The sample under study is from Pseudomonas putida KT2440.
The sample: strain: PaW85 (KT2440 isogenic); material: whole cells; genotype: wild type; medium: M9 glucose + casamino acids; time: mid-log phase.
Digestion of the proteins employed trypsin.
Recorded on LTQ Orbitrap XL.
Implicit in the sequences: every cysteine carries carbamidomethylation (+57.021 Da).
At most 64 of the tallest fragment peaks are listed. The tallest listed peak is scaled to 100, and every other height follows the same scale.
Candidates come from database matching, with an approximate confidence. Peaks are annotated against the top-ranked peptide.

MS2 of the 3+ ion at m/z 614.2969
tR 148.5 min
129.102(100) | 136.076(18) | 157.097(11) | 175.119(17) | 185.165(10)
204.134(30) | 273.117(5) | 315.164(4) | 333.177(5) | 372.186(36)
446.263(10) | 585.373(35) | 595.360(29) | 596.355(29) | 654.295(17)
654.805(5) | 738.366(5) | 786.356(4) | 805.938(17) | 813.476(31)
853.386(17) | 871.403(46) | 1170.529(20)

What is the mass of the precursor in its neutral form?
Applying (m/z − 1.00728) × 3 yields 1839.869 Da.

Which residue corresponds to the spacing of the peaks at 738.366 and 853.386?
The spacing comes out at 115.020. That corresponds to aspartate (D), residue mass 115.027.

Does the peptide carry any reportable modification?
Nope.

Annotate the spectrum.
  204.134 y2 +GK
  333.177 y3 +E
  446.263 y4 +L
  738.366 y6 +YE
  853.386 y7 +D
  1170.529 y10 +SMV
  654.295 y11++ +H
  786.356 y13++ +TY
  871.403 y15++ +GL
  157.097 b2 +VG
  315.164 y3-H2O
  129.102 a2
  136.076 Y immonium

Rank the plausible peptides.
VGLTYHSMVDYELEGK
Match probability: 0.99
Runners-up: none